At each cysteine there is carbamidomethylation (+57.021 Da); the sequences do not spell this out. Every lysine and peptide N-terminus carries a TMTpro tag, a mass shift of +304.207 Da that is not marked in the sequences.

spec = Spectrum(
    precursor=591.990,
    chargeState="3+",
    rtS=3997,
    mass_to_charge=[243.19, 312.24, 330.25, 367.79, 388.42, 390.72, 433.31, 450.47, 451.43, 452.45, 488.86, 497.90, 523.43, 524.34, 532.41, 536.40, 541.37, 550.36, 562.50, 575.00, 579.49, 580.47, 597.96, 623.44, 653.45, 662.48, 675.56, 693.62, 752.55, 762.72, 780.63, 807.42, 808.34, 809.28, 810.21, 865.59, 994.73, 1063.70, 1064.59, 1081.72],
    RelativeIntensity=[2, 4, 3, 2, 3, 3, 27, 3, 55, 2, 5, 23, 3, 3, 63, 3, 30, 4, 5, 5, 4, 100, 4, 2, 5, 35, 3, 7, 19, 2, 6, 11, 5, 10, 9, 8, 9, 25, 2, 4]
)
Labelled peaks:
- b5^2, 433.31
- y1, 451.43
- y1+i, 452.45
- b6-H2O^2, 488.86
- b6^2, 497.90
- b7-H2O^2, 532.41
- b2, 536.40
- b7^2, 541.37
- y2-H2O, 562.50
- y2, 580.47
- b8^2, 597.96
- b3, 623.44
- b9-H2O^2, 653.45
- b9^2, 662.48
- y3-H2O, 675.56
- y3, 693.62
- b4, 752.55
- y4, 780.63
- b5, 865.59
- b6, 994.73
- b7-H2O, 1063.70
- b7-H2O+i, 1064.59
- b7, 1081.72
Candidate peptides: {"CASELESLEK": "confident, 99%"}
Modified residues: only the fixed ones
Theoretical neutral mass: 1772.9475 Da
Source protein: Kinetochore protein NDC80 homolog (NDC80, O14777)
Position in protein: 528-537
Stretches of unproven order: C1-A2

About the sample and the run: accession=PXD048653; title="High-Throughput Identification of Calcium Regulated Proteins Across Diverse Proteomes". Sample origin: Homo sapiens. Conditions of this sample: strain: HEK293T; material: cell lysate, soluble fraction after heating; treatment: thermal gradient 42-62 °C (PISA). enzyme=trypsin. Instrument used: Orbitrap Eclipse. Fragmentation used: CID. MS2 resolution: low (0.5 m/z tolerance).